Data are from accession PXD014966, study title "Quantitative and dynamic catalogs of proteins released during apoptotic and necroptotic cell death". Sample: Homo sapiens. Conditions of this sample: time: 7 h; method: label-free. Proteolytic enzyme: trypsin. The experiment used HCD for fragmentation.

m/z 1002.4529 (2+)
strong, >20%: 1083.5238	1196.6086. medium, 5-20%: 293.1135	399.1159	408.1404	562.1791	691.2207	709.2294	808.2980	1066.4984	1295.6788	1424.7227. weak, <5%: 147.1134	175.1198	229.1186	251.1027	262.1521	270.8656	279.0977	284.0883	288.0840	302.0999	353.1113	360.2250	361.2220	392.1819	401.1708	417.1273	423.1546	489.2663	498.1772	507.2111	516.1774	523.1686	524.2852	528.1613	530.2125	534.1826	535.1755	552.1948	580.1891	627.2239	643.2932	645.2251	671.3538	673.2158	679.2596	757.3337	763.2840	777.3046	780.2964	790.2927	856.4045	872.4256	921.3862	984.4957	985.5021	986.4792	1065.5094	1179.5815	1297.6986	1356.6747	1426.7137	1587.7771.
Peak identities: 175.1198 y1, 262.1521 y2, 361.2220 y3, 524.2852 y4, 671.3538 y5, 872.4256 y7, 986.4792 y8, 1083.5238 y9, 1196.6086 y10, 1295.6788 y11, 1424.7227 y12, 1587.7771 y13, 302.0999 b3, 417.1273 b4, 580.1891 b5, 709.2294 b6, 808.2980 b7, 921.3862 b8, 1065.5094 y9-H2O, 1066.4984 y9-NH3, 1179.5815 y10-NH3, 284.0883 b3-H2O, 399.1159 b4-H2O, 562.1791 b5-H2O, 691.2207 b6-H2O, 790.2927 b7-H2O, 552.1948 a5, 229.1186 internal-EV, 251.1027 internal-DY-CO, 279.0977 internal-DY, 288.0840 internal-GDD, 293.1135 internal-YE, 392.1819 internal-YEV, 408.1404 internal-DYE, 507.2111 internal-DYEV, 523.1686 internal-DDYE
Shortlist:
1) EGDDYEVIPNSNFYVSR - 0.99
Chemical formula: C88H126N22O32
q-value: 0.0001
Source protein: Structural maintenance of chromosomes protein 4 (SMC4, Q9NTJ3)
Location: 171-187
Neutral mass: 2002.891 Da